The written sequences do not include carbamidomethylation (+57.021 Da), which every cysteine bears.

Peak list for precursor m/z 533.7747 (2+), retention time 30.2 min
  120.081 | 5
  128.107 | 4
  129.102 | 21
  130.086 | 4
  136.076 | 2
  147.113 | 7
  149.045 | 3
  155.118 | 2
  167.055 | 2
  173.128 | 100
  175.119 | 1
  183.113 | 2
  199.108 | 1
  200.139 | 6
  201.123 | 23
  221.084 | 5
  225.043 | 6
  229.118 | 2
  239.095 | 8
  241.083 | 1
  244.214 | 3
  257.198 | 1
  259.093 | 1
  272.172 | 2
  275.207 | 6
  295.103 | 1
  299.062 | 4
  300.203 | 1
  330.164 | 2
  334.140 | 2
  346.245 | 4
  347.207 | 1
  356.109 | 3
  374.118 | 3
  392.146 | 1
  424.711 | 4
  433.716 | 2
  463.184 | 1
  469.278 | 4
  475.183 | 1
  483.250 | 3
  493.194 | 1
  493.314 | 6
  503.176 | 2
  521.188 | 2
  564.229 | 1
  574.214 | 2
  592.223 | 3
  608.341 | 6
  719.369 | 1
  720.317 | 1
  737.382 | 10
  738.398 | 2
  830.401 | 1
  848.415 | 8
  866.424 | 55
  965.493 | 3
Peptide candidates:
* TVEEDFAKK [near certain, 99%]
Modifications: none
Monoisotopic mass: 1065.5342 Da
Share of listed intensity explained: 83%
Backbone bonds with an ion: 8 of 8
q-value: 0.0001
Observed mass: 1065.535 Da
Order taken from the database: none
Fragment annotation: 120.081 immonium F | 129.102 y1-H2O | 130.086 y1-NH3 | 147.113 y1 | 173.128 a2 | 183.113 b2-H2O | 200.139 int AK | 201.123 b2 | 229.118 int VE | 241.083 int EE-H2O | 257.198 y2-H2O | 259.093 int EE | 275.207 y2 | 330.164 b3 | 334.140 int DFA | 346.245 y3 | 347.207 int FAK | 356.109 int EED-H2O | 374.118 int EED | 392.146 int EDF | 424.711 y7-H2O++ | 433.716 y7++ | 463.184 int EDFA | 483.250 y8++ | 493.314 y4 | 521.188 int EEDF | 608.341 y5 | 719.369 y6-H2O | 737.382 y6 | 848.415 y7-H2O | 866.424 y7 | 965.493 y8

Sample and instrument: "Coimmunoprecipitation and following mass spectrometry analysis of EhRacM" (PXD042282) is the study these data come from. The sample was obtained from Entamoeba histolytica HM-1:IMSS. Sample conditions: strain: HM-1:IMSS; material: trophozoites; genotype: empty vector (pEhEx-HA mock); treatment: DSP crosslinking; medium: BIS medium; extract: anti-HA co-immunoprecipitation eluate. The proteins underwent trypsin digestion. Spectra were acquired on Orbitrap Fusion Lumos.